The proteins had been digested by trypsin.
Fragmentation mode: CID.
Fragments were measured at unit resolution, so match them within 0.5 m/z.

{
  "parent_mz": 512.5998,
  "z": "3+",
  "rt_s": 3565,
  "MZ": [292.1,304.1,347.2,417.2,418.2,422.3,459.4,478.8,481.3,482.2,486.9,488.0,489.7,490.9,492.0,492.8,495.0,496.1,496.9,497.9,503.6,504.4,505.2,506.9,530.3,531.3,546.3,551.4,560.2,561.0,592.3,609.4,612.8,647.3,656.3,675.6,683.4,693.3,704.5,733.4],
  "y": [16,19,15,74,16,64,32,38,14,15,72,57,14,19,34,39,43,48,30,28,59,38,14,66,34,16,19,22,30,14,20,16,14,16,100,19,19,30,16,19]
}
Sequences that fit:
1. (cam)-LKENWDYLLER (0.65)
Explained peaks: 304.1 y(2), 347.2 y(5)^2, 417.2 y(3), 418.2 y(3)+i, 422.3 b(6)^2, 503.6 b(7)^2, 506.9 p-H2O^3, 530.3 y(4), 531.3 y(4)+i, 551.4 b(8)-H2O^2, 560.2 b(8)^2, 683.4 y(10)^2, 693.3 y(5)